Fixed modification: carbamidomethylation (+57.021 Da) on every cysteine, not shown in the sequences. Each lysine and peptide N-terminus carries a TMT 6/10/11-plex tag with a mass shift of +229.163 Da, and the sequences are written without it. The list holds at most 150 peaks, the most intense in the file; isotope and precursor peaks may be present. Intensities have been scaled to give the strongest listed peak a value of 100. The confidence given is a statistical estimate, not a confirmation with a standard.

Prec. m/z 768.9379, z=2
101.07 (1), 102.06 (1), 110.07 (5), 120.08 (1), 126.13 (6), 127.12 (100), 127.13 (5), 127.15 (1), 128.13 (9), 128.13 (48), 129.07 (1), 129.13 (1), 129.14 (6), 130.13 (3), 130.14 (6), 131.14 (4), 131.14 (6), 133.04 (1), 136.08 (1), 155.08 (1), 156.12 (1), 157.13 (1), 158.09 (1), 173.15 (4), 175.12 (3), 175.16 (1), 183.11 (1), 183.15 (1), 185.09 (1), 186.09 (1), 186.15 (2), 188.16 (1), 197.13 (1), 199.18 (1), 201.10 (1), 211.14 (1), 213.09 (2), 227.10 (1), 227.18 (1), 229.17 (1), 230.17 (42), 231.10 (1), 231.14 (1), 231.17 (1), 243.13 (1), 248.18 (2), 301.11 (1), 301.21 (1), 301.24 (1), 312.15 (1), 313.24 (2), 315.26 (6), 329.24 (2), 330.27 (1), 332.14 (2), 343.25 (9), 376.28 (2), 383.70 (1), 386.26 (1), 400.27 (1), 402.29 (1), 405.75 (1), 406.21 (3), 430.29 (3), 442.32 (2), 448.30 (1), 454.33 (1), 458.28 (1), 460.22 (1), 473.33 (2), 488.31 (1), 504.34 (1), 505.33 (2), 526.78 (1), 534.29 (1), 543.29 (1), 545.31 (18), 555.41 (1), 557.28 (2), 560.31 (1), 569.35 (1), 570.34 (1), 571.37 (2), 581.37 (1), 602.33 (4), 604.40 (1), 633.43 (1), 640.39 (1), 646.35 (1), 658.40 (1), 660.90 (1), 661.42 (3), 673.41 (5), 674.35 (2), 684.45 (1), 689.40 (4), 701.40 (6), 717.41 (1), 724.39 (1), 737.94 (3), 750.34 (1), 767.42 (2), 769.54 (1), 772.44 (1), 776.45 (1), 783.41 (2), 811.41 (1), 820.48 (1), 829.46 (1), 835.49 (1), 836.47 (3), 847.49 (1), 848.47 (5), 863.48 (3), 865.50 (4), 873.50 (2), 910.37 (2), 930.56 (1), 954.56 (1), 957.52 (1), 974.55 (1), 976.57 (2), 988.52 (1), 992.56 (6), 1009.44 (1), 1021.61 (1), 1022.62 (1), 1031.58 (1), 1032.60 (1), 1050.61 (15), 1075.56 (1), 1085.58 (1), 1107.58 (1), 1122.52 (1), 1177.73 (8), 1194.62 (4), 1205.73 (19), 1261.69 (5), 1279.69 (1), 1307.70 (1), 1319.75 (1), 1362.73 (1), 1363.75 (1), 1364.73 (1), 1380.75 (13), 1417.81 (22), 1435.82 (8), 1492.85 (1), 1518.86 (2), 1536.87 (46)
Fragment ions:
- y1-H2O, 102.06
- imm(F), 120.08
- tag reporter, 126.13
- tag reporter, 127.12
- tag reporter, 127.13
- tag reporter, 128.13
- tag reporter, 128.13
- tag reporter, 129.13
- tag reporter, 129.14
- tag reporter, 130.13
- tag reporter, 130.14
- tag reporter, 131.14
- tag reporter, 131.14
- cleaved tag, 230.17
- cleaved tag iso1, 231.17
- a1, 315.26
- y3, 332.14
- b1, 343.25
- a2, 402.29
- b2, 430.29
- b3, 545.31
- int KPD, 570.34
- b4, 602.33
- int VFK, 604.40
- int GVFK, 661.42
- a5, 673.41
- y4, 689.40
- b5, 701.40
- int FKPD, 717.41
- a6, 820.48
- y5, 836.47
- b6, 848.47
- y7-H2O, 974.55
- y7, 992.56
- y8, 1107.58
- a7, 1177.73
- y9, 1194.62
- b7, 1205.73
- b9, 1417.81
- parent, 1536.87
Putative peptide: LSDGVFKPDT [near certain, 99%]
Backbone bonds with an ion: 8 of 9; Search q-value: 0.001; Protein's organism: Homo sapiens; Termini: one end was not made by the enzyme; Stretches of unproven order: P8-D9

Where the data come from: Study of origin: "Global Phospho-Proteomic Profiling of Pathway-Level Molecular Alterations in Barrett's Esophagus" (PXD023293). The origin of the sample is Homo sapiens. Sample details: material: esophageal biopsy; multiplexed: Barrett's esophagus, paired adjacent normal and non-Barrett's control biopsies. The proteins were cleaved with trypsin. Instrument for these spectra: Q Exactive HF-X. Where isotope peaks gave a fragment's charge, it was converted to its singly charged m/z.